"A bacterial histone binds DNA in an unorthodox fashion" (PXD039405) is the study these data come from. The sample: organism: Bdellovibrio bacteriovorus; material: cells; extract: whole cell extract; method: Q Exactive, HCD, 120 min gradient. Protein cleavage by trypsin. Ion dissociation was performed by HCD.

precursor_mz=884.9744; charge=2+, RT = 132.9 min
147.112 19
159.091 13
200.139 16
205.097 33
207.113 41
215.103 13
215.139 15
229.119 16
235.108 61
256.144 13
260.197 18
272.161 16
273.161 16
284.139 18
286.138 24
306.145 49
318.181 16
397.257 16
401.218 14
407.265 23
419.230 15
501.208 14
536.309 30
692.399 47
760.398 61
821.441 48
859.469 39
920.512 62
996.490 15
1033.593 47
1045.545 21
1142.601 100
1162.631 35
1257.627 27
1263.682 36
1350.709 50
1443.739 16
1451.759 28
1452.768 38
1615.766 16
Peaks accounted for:
920.512 y8+
1350.709 y12+
821.441 y7+
692.399 y6+
1033.593 y9+
1452.768 y13+ 13C
1263.682 y11+
1162.631 y10+
205.097 b2+
536.309 y4+
1451.759 y13+
286.138 internal VEG
407.265 y3+
147.112 y1+
260.197 y2+
272.161 internal GLT
318.181 b3+
229.119 internal VE
215.139 internal LT
419.230 b4+
401.218 b4-H2O+
Peptide: FGLTSTEIVEGVEFLK
Certainty: 99%
Competing matches: none found
PTMs: none
Formula: C82H129N17O26
Error: +2.7 ppm
Matched intensity: 53%
Bonds covered: 13 of 15
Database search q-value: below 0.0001
Protein: Biosynthetic arginine decarboxylase (speA, A0A1Z3NCA5)
Position in protein: 218-233
Species: Bdellovibrio bacteriovorus
Observed mass: 1767.934 Da
Order not fixed by the main ion series: F1-G2, G11-V12